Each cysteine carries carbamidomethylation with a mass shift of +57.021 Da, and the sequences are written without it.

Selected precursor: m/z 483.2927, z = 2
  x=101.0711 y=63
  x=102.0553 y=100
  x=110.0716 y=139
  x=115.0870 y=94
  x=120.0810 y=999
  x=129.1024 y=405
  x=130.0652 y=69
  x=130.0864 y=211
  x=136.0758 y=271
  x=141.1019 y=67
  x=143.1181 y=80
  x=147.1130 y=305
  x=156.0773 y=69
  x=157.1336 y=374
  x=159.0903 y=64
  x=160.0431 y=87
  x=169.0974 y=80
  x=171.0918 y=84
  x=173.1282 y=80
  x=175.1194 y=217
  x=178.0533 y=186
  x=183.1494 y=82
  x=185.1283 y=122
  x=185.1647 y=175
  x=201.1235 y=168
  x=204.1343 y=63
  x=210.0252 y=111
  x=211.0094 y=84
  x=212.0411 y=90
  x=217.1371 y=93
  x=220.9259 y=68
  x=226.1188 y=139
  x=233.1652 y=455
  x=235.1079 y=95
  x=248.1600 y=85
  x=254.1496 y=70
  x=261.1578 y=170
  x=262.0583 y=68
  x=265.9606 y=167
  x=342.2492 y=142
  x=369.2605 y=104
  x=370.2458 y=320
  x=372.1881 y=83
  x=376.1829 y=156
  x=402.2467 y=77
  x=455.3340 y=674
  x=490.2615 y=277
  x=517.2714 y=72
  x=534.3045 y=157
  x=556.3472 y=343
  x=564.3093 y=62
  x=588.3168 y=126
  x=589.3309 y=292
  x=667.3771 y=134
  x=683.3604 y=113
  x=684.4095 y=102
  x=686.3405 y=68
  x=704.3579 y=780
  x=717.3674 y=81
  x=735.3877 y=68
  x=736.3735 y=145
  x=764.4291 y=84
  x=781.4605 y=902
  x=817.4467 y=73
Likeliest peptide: ALPQGPALAK - 99%
Molecular formula: C44H76N12O12
Calculated mass: 964.5706 Da
Error: +0.3 ppm
Matched intensity: 29%
Bond coverage: 5 of 9
Residues the ladder does not order: A1-L2, G5-P6, A7-A9
Peak identities:
781.46	y8+
129.10	y1-H2O+
157.13	a2+
556.35	y6+
147.11	y1+
130.09	y1-NH3+
201.12	y2-NH3+
226.12	GPA internal
667.38	y7-NH3+
185.13	b2+
684.41	y7+
764.43	y8-NH3+
101.07	imm(Q)
564.31	b6+

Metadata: Enzymatic digestion was performed using trypsin. The software merged each recognised isotope cluster into one peak at charge 1.